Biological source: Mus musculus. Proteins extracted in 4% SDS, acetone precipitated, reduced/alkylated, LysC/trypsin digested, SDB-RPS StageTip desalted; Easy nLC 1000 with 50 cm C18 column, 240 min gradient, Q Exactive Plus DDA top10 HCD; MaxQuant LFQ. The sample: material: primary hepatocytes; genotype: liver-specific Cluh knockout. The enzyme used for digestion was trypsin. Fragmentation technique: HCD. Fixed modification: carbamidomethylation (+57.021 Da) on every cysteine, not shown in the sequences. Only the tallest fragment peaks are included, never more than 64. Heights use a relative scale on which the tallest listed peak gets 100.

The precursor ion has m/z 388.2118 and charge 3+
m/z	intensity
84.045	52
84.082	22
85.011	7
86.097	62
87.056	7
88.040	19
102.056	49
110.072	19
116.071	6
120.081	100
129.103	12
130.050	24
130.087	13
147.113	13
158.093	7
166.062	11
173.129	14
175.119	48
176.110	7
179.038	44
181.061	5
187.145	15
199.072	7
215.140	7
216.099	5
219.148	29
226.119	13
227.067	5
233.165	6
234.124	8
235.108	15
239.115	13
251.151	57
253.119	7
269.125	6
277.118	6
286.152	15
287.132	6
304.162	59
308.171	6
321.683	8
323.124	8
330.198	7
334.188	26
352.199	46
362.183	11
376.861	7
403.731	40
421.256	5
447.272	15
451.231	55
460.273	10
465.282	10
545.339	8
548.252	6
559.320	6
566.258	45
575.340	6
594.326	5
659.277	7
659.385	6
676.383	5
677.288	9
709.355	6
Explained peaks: 84.045 imm(E-H2O), 84.082 imm(K-NH3), 86.097 imm(L/I), 87.056 a1, 88.040 imm(D), 102.056 imm(E), 120.081 imm(F), 129.103 y1-H2O, 130.087 y1-NH3, 147.113 y1, 216.099 a2, 227.067 b2-NH3, 321.683 y5-NH3(2+), 330.198 y5(2+), 403.731 y6(2+), 460.273 y7(2+), 659.385 y5
Putative peptide: NELFQRLDK
Reliability: firm, 98%
Could also be: none close
PTMs: none | Chemical formula: C51H83N15O16 | Error: -0.6 ppm | Matched intensity: 36% | Cleavages seen: 4 of 8 | From protein: Hydroxyacyl-coenzyme A dehydrogenase, mitochondrial (Hadh, Q61425) | Species: Mus musculus | Measured neutral mass: 1161.614 Da | Stretches of unproven order: N1-E2, Q5-D8